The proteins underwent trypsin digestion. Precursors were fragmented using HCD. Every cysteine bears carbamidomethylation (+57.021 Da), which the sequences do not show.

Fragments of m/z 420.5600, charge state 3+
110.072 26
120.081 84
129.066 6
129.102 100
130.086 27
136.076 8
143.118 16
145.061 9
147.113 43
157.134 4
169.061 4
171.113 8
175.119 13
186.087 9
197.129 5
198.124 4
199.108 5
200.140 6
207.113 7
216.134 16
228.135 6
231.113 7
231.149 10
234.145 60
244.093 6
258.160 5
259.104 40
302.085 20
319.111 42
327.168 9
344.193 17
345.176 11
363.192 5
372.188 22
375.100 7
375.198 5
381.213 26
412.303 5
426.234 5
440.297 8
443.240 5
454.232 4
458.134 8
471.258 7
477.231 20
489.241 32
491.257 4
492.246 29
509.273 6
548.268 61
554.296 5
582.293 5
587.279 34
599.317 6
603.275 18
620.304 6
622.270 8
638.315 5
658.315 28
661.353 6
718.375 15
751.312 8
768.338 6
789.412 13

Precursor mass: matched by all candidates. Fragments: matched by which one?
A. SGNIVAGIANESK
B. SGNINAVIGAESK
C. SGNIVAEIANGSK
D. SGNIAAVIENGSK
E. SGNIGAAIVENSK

Result: A, SGNIVAGIANESK. The number of matched b and y ions is 13 for A, 6 for B, 8 for C, 5 for D and 6 for E.

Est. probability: 99%
Peaks accounted for:
mz,ion
147.11,y1
234.15,y2
363.19,y3
477.23,y4
548.27,y5
661.35,y6
718.38,y7
789.41,y8
145.06,b2
259.10,b3
372.19,b4
471.26,b5
599.32,b7
129.10,y1-18
130.09,y1-17
216.13,y2-18
345.18,y3-18
454.23,b5-17
582.29,b7-17
344.19,a4
228.14,internal VAG